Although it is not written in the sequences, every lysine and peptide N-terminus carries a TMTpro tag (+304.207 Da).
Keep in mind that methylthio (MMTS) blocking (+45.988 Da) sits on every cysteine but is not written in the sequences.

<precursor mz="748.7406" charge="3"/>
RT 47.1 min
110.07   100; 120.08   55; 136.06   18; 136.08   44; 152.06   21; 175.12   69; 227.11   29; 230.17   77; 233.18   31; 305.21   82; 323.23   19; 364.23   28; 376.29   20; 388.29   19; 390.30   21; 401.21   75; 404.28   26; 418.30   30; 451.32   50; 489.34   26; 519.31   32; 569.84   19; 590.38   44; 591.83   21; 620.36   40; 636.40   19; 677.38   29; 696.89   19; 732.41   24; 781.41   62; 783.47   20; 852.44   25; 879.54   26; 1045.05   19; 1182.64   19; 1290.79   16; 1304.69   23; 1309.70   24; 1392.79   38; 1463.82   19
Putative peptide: VDFDAPLGYKEPER (99%)
Modifications: only the fixed ones
Theoretical neutral mass: 2243.2083 Da
Precursor error: -3.7 ppm
Bond coverage: 7 of 13
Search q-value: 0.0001
From protein: Ubiquitin recognition factor in ER-associated degradation protein 1 (UFD1, Q92890)
Location: 189-202
Neutral mass: 2243.200 Da
Residues the ladder does not order: F3-D4, P6-L7, G8-E11, P12-E13
Peak assignments:
120.08: imm F
136.08: imm Y
175.12: y1
305.21: cleaved tag
376.29: a1
401.21: y3
404.28: b1
519.31: b2
591.83: y7 2+
696.89: y9 2+
732.41: y10 2+
781.41: b4
852.44: b5
1182.64: y7
1392.79: y9
1463.82: y10

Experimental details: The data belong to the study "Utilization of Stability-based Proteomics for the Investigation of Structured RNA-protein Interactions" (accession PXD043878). Taxonomy: Homo sapiens. Sample details: strain: LNCaP; material: nuclear lysate. Proteolysis was carried out with trypsin. Instrument = Orbitrap Exploris 480; fragmentation = HCD.